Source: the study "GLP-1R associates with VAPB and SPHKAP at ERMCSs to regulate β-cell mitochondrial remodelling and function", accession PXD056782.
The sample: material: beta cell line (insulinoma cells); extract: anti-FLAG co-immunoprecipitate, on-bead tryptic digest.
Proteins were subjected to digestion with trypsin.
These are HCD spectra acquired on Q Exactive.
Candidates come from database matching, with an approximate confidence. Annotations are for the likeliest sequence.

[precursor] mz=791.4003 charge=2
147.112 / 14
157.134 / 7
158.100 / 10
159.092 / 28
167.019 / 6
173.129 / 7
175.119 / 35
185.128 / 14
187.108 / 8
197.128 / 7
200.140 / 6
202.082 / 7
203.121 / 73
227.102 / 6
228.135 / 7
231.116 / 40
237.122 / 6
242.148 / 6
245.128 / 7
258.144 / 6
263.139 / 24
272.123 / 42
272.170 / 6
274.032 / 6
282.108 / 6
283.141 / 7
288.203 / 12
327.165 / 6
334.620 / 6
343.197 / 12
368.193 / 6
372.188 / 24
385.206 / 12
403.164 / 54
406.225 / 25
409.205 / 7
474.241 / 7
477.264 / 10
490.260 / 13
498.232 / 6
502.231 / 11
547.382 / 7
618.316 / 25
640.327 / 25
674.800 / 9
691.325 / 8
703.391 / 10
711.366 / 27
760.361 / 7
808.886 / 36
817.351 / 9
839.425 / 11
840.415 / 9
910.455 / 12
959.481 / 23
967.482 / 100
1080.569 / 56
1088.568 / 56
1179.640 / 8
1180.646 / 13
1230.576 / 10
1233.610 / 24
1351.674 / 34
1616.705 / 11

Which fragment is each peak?
147.11 y1 +K; 406.23 y4 +STA; 477.26 y5 +A; 640.33 y6 +Y; 711.37 y7 +A; 839.43 y8 +Q; 910.46 y9 +A; 967.48 y10 +G; 1080.57 y11 +I; 1179.64 y12 +V; 1351.67 y14 +GD; 231.12 b2 +MV; 403.16 b4 +GD; 502.23 b5 +V; 200.14 y2-H2O; 203.12 a2; 242.15 int(IGA); 272.12 int(VGD); 385.21 int(GDVI)

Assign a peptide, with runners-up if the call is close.
MVGDVIGAQAYASTAK (confidence 0.99)

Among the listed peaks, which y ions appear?
y1, y4, y5, y6, y7, y8, y9, y10, y11, y12 and y14.

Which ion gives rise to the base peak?
m/z 967.482 represents y10, namely the last 10 residues (GAQAYASTAK), charge 1+.